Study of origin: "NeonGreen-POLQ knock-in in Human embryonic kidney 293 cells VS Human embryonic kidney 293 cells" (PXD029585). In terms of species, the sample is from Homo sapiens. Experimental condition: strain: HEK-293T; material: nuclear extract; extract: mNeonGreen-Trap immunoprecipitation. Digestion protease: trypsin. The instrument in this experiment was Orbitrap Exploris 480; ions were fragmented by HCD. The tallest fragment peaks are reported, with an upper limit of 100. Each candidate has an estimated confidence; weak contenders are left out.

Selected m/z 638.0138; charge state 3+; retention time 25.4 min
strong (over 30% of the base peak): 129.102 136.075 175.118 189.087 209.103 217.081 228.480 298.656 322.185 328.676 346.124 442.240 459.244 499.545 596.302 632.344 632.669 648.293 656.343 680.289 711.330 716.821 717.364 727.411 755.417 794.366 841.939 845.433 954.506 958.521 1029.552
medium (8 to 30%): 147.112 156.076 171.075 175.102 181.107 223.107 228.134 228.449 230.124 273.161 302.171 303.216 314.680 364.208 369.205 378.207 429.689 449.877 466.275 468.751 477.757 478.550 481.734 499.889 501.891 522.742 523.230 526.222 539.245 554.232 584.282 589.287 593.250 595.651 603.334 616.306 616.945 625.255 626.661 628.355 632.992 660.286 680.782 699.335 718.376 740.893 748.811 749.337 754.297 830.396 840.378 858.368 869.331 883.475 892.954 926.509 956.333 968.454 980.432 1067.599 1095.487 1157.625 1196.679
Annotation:
147.11 → y1 +K
303.22 → y2 +R
466.28 → y3 +Y
603.33 → y4 +H
302.17 → y4++
845.43 → y6 +QN
958.52 → y7 +L
1029.55 → y8 +A
1157.63 → y9 +Q
656.34 → b6
328.68 → b6++
755.42 → b7 +V
378.21 → b7++
883.48 → b8 +Q
442.24 → b8++
954.51 → b9 +A
477.76 → b9++
1067.60 → b10 +L
129.10 → y1-H2O
369.21 → b7-H2O++
468.75 → b9-H2O++
628.36 → a6
926.51 → a9
632.34 → precursor-NH3+++
136.08 → Imm-Y
Peptide call: QRVSGQVQALQNHYRK (near certain, 99%)
Elemental formula: C81H134N30O24; Share of listed intensity explained: 32%; Cleavages seen: 9 of 15
Looks chimeric with: SEEAHAEDSVM(ox)DHHFR, charge 3, m/z 638.27; its peaks: y1 175.12, b2 217.08, y2 322.19, b3 346.12, y3 459.24, y4 596.30, b6 625.26, y5 711.33, b7 754.30, y6 858.37